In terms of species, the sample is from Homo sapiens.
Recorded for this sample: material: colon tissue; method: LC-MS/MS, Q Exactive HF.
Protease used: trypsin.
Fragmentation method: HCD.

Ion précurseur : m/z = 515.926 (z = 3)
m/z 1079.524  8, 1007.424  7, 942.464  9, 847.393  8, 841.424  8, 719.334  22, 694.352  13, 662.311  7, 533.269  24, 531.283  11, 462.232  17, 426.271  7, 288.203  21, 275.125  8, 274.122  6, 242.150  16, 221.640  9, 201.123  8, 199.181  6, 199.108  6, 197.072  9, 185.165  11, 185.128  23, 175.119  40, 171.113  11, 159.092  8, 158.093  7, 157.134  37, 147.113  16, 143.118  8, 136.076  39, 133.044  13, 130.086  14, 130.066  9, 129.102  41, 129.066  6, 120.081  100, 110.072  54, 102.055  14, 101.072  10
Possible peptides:
1. ALLGALC(cam)QGEASAER: almost certain
Elemental formula: C63H108N20O23S; Explained intensity: 36%; Cleavages seen: 9 of 14; From protein: tRNA (guanosine(18)-2'-O)-methyltransferase TARBP1 (TARBP1, Q13395); Residues: 18-32; Measured neutral mass: 1544.756 Da
Fragment ions:
m/z 1079.524  8 <?>, 1007.424  7 <y9>, 942.464  9 <?>, 847.393  8 <y8>, 841.424  8 <?>, 719.334  22 <y7>, 694.352  13 <?>, 662.311  7 <y6>, 533.269  24 <y5>, 531.283  11 <?>, 462.232  17 <y4>, 426.271  7 <b5>, 288.203  21 <?>, 275.125  8 <?>, 274.122  6 <?>, 242.150  16 <int(LGA)>, 221.640  9 <?>, 201.123  8 <?>, 199.181  6 <?>, 199.108  6 <?>, 197.072  9 <?>, 185.165  11 <?>, 185.128  23 <b2>, 175.119  40 <y1>, 171.113  11 <?>, 159.092  8 <?>, 158.093  7 <y1-NH3>, 157.134  37 <a2>, 147.113  16 <?>, 143.118  8 <?>, 136.076  39 <?>, 133.044  13 <C(cam) immonium>, 130.086  14 <?>, 130.066  9 <?>, 129.102  41 <?>, 129.066  6 <?>, 120.081  100 <?>, 110.072  54 <?>, 102.055  14 <E immonium>, 101.072  10 <Q immonium>